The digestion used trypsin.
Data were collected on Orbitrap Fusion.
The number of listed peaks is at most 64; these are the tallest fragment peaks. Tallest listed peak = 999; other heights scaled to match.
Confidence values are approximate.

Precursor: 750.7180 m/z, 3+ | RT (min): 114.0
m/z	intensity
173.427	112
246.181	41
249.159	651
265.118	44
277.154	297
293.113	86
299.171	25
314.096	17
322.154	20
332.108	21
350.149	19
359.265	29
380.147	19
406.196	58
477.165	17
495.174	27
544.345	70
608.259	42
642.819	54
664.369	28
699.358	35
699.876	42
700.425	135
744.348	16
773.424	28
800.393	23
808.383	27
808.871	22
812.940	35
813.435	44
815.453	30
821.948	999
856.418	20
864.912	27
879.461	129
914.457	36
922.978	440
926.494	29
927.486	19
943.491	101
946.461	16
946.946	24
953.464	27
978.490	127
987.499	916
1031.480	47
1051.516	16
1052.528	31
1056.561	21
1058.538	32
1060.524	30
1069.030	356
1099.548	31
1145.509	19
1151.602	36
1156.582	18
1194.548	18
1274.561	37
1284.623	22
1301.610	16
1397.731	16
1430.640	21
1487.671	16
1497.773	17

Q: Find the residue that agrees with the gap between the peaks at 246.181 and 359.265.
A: With a residue mass of 113.084, leucine or isoleucine (L/I) matches the gap of 113.084.

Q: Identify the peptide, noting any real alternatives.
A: {"IYESDPFARLDQDGVGQLVK": "99%"}

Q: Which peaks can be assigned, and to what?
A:
mz,ion
246.181,y2
249.159,a2
265.118,internal YE-CO
277.154,b2
293.113,internal YE
299.171,internal GQL
314.096,internal ESD-H2O
332.108,internal ESD
359.265,y3
380.147,internal YES
406.196,b3
495.174,internal YESD
544.345,y5
608.259,b5
664.369,y12++
773.424,y14++
812.940,y15-H2O++
813.435,y15-NH3++
815.453,y8
821.948,y15++
879.461,y16++
914.457,y17-NH3++
922.978,y17++
926.494,y9-NH3
978.490,y18-H2O++
987.499,y18++
1052.528,b19++
1058.538,y10
1060.524,y19-NH3++
1069.030,y19++